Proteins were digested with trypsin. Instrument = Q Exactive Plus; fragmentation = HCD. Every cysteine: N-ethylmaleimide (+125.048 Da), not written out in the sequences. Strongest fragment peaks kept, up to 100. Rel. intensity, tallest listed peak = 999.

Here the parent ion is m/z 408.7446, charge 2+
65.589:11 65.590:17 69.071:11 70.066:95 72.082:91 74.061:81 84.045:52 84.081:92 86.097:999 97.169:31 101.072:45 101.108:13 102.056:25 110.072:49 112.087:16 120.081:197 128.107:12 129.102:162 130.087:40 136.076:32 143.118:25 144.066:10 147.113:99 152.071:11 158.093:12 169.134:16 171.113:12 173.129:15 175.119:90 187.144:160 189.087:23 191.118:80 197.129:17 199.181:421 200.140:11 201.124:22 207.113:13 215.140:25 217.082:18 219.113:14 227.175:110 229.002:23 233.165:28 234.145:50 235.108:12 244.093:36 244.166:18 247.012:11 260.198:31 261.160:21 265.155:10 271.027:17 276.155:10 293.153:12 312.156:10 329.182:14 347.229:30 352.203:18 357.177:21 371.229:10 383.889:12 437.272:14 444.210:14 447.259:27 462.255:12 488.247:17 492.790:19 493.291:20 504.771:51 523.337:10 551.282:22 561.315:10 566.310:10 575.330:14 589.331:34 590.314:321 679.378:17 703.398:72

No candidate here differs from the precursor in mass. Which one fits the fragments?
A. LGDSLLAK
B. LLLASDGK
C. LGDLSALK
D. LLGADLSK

D
The counts of b and y ions that match are 4 for A, 5 for B, 5 for C and 8 for D.

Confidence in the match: fairly high
Peak annotations: {"imm. K-17": 84.081, "imm. L/I": 86.097, "imm. K": 101.108, "y1-18": 129.102, "y1-17": 130.087, "internal LG-28": 143.118, "y1": 147.113, "internal LG": 171.113, "internal LS-28": 173.129, "a2": 199.181, "internal LS": 201.124, "b2": 227.175, "y2": 234.145, "internal GAD": 244.093, "y3": 347.229, "y7(2+)": 352.203, "internal LGAD": 357.177, "y4": 462.255, "y6": 590.314, "y7": 703.398}